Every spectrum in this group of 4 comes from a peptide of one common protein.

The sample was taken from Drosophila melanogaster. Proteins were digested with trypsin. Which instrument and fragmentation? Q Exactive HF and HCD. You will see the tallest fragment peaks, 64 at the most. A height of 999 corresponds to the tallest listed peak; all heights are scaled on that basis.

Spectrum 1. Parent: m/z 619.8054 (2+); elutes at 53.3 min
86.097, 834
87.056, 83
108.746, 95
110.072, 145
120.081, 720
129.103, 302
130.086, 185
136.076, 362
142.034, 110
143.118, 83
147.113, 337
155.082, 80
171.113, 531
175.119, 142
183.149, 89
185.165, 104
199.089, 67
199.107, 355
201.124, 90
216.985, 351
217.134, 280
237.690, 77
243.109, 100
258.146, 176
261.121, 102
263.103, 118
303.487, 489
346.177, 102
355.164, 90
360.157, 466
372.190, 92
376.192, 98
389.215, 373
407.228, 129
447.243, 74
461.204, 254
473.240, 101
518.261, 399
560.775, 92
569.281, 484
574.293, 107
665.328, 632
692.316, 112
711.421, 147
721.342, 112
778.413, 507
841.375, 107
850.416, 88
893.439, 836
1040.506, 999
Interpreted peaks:
mz,ion
147.11,y1 +K
389.22,y3 +NQ
518.26,y4 +E
665.33,y5 +F
778.41,y6 +L
893.44,y7 +D
1040.51,y8 +F
569.28,y9++ +P
199.11,b2 +TP
346.18,b3 +F
461.20,b4 +D
574.29,b5 +L
129.10,y1-H2O
130.09,y1-NH3
258.15,y2-NH3
372.19,y3-NH3
560.78,y9-NH3++
171.11,a2
243.11,int(NQ)
263.10,int(FD)
360.16,int(PFD)
473.24,int(PFDL)
86.10,immonium L/I
87.06,immonium N
120.08,immonium F
Sequences that fit:
1. TPFDLFENQK	very high

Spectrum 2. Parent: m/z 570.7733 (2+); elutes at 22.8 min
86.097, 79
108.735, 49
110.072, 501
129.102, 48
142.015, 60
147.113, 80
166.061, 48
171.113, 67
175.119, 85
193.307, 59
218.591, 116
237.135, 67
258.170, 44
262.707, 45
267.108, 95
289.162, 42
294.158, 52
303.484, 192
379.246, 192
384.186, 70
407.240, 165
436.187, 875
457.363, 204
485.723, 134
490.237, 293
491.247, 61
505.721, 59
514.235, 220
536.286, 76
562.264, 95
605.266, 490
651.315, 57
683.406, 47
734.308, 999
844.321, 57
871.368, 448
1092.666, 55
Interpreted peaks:
mz,ion
175.12,y1 +R
289.16,y2 +N
490.24,y4 +SN
605.27,y5 +D
734.31,y6 +E
871.37,y7 +H
436.19,y7++
485.72,y8++ +V
514.24,y9++ +G
171.11,b2 +LG
407.24,b4 +VH
536.29,b5 +E
651.32,b6 +D
505.72,y9-NH3++
379.25,a4
562.26,parent-NH3++
237.14,int(VH)
267.11,int(HE)
294.16,int(GVH)
86.10,immonium L/I
110.07,immonium H
Sequences that fit:
1. LGVHEDSNNR	very high

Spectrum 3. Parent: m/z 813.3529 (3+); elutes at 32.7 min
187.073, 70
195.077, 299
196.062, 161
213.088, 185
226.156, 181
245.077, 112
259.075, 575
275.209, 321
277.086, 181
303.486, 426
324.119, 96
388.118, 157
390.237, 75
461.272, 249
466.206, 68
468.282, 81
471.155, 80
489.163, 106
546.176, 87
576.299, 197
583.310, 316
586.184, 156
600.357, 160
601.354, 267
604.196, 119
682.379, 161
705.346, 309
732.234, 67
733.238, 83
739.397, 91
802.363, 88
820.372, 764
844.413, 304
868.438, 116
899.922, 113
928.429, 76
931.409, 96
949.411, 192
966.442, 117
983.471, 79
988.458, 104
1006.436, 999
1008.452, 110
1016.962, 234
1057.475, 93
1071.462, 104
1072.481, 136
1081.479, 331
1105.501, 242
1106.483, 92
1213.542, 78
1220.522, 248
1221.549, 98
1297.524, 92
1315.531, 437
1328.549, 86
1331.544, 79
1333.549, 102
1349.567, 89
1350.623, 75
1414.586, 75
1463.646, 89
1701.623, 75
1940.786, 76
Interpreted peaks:
mz,ion
275.21,y2 +KK
390.24,y3 +D
461.27,y4 +A
576.30,y5 +D
705.35,y6 +E
820.37,y7 +D
949.41,y8 +E
1006.44,y9 +G
1105.50,y10 +V
1220.52,y11 +D
1349.57,y12 +E
844.41,y15++ +PKI
966.44,y17++ +DE
1016.96,y18++ +T
1081.48,y19++ +E
277.09,b2 +EM[Oxidation]
1333.55,b11
802.36,y7-H2O
931.41,y8-H2O
466.21,y8-H2O++
1331.54,y12-H2O
899.92,y16-H2O++
1008.45,y18-NH3++
1072.48,y19-H2O++
213.09,b2-CH4SO
259.08,b2-H2O
388.12,b3-H2O
489.16,b4-H2O
604.20,b5-H2O
733.24,b6-H2O
1071.46,b9-H2O
1315.53,b11-H2O
1414.59,b12-H2O
187.07,int(GE)
226.16,int(PK)
245.08,int(DE)
468.28,int(EPKI)
583.31,int(PKIED)
682.38,int(PKIEDV)
Sequences that fit:
1. EM[Oxidation]ETDEPKIEDVGEDEDADKK	very high

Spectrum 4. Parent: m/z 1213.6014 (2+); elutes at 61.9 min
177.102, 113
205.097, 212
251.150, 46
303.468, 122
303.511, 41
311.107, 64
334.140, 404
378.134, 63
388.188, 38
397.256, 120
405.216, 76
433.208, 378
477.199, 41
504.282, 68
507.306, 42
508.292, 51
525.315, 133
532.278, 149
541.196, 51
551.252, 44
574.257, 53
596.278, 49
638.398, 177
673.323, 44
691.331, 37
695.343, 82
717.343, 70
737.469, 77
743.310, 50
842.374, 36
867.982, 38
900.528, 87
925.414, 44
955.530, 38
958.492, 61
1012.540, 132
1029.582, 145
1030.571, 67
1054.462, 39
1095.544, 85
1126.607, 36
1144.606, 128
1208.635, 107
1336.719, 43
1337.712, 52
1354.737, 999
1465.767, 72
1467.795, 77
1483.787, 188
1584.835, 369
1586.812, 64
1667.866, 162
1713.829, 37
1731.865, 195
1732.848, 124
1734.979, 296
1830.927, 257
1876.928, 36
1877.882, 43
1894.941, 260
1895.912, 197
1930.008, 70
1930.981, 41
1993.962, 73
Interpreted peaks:
mz,ion
397.26,y3 +HLK
525.32,y4 +Q
638.40,y5 +I
737.47,y6 +V
900.53,y7 +Y
1029.58,y8 +E
1144.61,y9 +D
1354.74,y11 +PI
1483.79,y12 +E
1584.84,y13 +T
1731.87,y14 +M[Oxidation]
1894.94,y15 +Y
205.10,b2 +GF
334.14,b3 +E
433.21,b4 +V
532.28,b5 +V
695.34,b6 +Y
842.37,b7 +M[Oxidation]
507.31,y4-H2O
508.29,y4-NH3
1012.54,y8-NH3
1336.72,y11-H2O
1337.71,y11-NH3
1465.77,y12-H2O
1667.87,y14-CH4SO
1830.93,y15-CH4SO
1876.93,y15-H2O
1877.88,y15-NH3
1930.01,y16-CH4SO
925.41,b8-H2O
1054.46,b9-H2O
177.10,a2
405.22,a4
504.28,a5
251.15,int(HL)
311.11,int(YM[Oxidation])
378.13,int(M[Oxidation]TE)
541.20,int(YM[Oxidation]TE)
717.34,int(PIDEYV)
Sequences that fit:
1. GFEVVYM[Oxidation]TEPIDEYVIQHLK	very high

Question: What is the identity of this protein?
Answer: Heat shock protein 83 (Hsp83, P02828).

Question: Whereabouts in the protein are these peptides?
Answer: EMETDEPKIEDVGEDEDADKK (235-255), TPFDLFENQK (332-341), LGVHEDSNNR (432-441), GFEVVYMTEPIDEYVIQHLK (500-519).

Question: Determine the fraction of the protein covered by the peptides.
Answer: Coverage = 61/717 residues = 9%.